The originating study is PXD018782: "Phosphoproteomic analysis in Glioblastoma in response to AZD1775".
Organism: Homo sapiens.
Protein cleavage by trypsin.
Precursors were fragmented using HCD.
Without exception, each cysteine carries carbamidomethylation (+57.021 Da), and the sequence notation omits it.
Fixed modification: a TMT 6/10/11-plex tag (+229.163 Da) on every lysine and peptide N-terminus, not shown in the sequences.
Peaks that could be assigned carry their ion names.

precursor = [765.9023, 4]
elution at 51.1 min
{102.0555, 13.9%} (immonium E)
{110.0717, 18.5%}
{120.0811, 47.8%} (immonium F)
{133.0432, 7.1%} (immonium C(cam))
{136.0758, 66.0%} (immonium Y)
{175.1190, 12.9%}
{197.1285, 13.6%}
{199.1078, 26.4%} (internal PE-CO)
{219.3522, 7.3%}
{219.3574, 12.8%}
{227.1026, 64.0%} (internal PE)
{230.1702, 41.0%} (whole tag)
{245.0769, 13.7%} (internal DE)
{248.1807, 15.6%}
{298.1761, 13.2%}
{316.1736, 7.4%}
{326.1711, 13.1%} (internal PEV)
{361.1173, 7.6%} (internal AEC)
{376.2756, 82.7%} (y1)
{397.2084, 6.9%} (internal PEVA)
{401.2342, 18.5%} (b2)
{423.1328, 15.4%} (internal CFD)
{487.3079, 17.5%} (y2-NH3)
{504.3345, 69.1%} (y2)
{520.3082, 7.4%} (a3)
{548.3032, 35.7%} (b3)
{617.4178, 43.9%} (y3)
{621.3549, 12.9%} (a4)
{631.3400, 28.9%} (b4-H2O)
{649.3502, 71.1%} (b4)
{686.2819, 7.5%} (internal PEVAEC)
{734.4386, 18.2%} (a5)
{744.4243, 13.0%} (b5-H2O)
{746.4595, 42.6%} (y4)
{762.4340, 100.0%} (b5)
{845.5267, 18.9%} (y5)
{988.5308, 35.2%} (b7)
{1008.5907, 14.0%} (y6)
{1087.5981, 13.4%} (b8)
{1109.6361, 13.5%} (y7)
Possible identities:
- GNFTLPEVAECFDEITYVELQK | 0.99
PTMs: only the fixed ones; Elemental formula: C133[13C]8H216N28[15N]2O43S; Calculated mass: 3059.5567 Da; Explained intensity: 91%; Backbone bonds with an ion: 13 of 21; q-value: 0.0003; Source protein: Heterogeneous nuclear ribonucleoprotein U (HNRNPU, Q00839); Position in protein: 638-659; Taxon: Homo sapiens; Measured neutral mass: 3059.580 Da; Order not shown by the fragments: G1-N2, P6-E7, A9-I15